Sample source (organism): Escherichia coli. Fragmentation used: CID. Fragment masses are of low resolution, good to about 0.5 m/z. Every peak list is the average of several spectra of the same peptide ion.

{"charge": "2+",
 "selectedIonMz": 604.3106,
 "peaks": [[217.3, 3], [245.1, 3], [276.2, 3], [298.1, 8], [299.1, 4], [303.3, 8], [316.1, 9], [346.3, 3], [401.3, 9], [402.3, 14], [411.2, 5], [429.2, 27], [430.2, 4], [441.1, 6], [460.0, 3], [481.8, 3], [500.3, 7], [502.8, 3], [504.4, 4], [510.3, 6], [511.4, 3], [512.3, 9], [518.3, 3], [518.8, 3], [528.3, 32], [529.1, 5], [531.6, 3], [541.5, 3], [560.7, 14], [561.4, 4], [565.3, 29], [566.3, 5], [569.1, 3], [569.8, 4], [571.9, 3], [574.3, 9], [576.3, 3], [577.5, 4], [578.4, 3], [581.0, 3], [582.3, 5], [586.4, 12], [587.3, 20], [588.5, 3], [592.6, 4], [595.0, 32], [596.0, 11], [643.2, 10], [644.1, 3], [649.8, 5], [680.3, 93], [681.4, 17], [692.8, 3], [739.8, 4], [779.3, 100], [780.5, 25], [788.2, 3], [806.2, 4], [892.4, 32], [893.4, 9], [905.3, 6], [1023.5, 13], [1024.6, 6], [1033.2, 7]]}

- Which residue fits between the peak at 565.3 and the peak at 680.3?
  The difference is 115.0, which corresponds to aspartate (D), residue mass 115.0.

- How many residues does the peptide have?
  Residue count: 10.

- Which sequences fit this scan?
  * SPMLVDYVQR (0.99)

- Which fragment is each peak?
  y2 = 303.3 | y3 = 402.3 | y4 = 565.3 | y5 = 680.3 | y6 = 779.3 | y7 = 892.4 | y8 = 1023.5 | y8 2+ = 512.3 | y9 2+ = 560.7 | b3 = 316.1 | b4 = 429.2 | b5 = 528.3 | b6 = 643.2 | b7 = 806.2 | b8 = 905.3 | b3-H2O = 298.1 | b4-H2O = 411.2 | b5-H2O = 510.3 | a4 = 401.3 | a5 = 500.3 | precursor-H2O 2+ = 595.0 | b4 isotope = 430.2 | y4 isotope = 566.3 | b6 isotope = 644.1 | y5 isotope = 681.4 | y7 isotope = 893.4 | y8 isotope = 1024.6